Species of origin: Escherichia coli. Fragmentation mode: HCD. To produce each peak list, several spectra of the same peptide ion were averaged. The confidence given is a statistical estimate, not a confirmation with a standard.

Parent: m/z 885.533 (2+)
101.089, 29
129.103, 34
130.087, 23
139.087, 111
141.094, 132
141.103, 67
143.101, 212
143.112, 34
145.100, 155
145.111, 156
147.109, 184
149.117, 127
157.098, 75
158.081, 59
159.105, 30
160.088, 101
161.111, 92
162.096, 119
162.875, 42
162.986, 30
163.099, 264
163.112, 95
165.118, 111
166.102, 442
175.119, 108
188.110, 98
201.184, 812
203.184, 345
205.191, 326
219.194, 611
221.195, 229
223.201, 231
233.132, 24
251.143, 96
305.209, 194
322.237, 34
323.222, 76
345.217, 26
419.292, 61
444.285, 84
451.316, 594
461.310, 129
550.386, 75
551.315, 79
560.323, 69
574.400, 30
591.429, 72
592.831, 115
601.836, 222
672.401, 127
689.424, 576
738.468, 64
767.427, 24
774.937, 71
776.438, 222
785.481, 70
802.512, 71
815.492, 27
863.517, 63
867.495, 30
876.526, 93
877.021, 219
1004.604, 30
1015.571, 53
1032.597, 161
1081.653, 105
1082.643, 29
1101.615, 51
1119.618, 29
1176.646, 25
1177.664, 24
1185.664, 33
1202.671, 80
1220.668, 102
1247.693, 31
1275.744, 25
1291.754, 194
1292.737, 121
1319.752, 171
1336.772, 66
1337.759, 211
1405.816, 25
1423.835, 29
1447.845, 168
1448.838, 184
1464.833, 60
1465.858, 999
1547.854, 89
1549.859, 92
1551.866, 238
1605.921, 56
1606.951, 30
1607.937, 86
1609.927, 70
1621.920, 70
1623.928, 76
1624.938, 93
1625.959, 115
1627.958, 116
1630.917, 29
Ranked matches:
1. [iTRAQ8plex]-RLDITESTVK[iTRAQ8plex], 99%
Mods: an iTRAQ 8-plex tag on the N-terminus and an iTRAQ 8-plex tag on K10 | Theoretical neutral mass: 1769.0508 Da | Intensity explained: 28% | Source protein: Nitrate/nitrite response regulator protein NarL (narL, P0AF28) | Species: Escherichia coli
Explained peaks:
305.209 cleaved tag
451.316 y1
461.310 b1
550.386 y2
551.315 b7-18(2+)
560.323 b7(2+)
574.400 b2
601.836 b8-18(2+)
672.401 b3-17
689.424 b3
738.468 y4
785.481 b4-17
802.512 b4
867.495 y5
876.526 precursor-18(2+)
877.021 precursor-17(2+)
1004.604 a6
1015.571 b6-17
1032.597 b6
1081.653 y7
1082.643 y7+i
1101.615 b7-18
1119.618 b7
1202.671 b8-18
1220.668 b8
1291.754 y9-18
1292.737 y9-17
1319.752 b9